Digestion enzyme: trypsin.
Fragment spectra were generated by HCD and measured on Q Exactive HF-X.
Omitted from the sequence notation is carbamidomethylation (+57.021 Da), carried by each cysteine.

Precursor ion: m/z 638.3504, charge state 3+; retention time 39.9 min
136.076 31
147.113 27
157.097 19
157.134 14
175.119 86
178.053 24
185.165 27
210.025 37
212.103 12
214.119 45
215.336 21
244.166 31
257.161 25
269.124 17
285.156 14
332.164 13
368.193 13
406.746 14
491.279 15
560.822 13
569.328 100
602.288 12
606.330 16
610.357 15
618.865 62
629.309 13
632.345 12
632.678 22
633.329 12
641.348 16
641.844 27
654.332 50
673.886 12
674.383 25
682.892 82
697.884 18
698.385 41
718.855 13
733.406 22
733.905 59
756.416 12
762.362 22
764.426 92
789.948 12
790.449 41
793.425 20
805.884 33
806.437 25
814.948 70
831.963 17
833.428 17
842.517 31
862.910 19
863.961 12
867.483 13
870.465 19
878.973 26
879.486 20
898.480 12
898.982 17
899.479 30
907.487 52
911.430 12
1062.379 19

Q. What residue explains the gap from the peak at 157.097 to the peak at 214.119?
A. It works out to 57.022, which fits glycine (G) (residue mass 57.021).

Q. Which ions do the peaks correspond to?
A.
  175.119 y1 +R
  406.746 y6^2
  569.328 y9^2 +PVE
  618.865 y10^2 +V
  682.892 y11^2 +Q
  764.426 y12^2 +Y
  814.948 y13^2 +T
  878.973 y15^2 +GA
  907.487 y16^2 +G
  157.097 b2 +VG
  214.119 b3 +G
  285.156 b4 +A
  673.886 y11-H2O^2
  674.383 y11-NH3^2
  806.437 y13-NH3^2
  870.465 y15-NH3^2
  898.480 y16-H2O^2
  898.982 y16-NH3^2
  368.193 b5-H2O
  257.161 a4
  632.345 prec-H2O^3
  632.678 prec-NH3^3
  136.076 Y immonium
  899.479 y16-NH3^2 iso1

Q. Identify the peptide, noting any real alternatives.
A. VGGATYQVPVEVRPERR
Confidence: 99%

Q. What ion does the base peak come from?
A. For m/z 569.328, the assignment is y9^2: the last 9 residues (PVEVRPERR), charge 2+.

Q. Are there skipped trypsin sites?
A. Missed cleavage count: 1; located after R16.